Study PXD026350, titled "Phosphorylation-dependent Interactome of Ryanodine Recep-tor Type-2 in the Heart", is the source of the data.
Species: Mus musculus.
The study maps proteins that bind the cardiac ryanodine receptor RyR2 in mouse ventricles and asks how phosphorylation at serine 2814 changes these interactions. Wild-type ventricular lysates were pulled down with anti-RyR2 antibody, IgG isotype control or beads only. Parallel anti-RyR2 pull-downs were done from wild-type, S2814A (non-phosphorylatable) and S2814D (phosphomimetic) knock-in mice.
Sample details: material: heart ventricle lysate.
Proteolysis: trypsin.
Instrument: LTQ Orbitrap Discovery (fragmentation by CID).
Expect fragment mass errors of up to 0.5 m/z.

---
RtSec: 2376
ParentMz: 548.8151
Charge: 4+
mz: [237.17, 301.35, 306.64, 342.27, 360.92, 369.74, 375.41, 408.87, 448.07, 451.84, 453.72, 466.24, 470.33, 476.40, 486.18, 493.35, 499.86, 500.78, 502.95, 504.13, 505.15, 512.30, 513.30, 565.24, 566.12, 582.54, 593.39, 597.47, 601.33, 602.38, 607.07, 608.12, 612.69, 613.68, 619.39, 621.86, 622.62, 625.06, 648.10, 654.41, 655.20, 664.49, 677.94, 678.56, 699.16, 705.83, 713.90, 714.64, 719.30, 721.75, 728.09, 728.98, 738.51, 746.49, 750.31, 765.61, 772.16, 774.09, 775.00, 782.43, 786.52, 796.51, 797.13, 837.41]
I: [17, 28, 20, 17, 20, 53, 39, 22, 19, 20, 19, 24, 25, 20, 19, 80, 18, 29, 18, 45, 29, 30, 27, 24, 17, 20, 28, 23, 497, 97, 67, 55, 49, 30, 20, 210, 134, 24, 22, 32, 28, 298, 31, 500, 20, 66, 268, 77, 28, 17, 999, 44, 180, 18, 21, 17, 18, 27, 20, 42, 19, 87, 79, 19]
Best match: RRTGIGSGLSLSGIVHPELSR
Confidence: confident
Also possible: none in contention
PTMs: none
Elemental formula: C93H162N32O29
Precursor error: +5.8 ppm
Intensity explained: 55%
Bond coverage: 7 of 20
Species: Mus musculus
Observed mass: 2191.231 Da
Annotated peaks: 493.35 is b10^2+; 593.39 is b12^2+; 601.33 is y5; 602.38 is y5 M+1; 621.86 is b13^2+; 648.10 is y12^2+; 678.56 is b14^2+; 728.09 is b15^2+; 738.51 is y6; 796.51 is b16^2+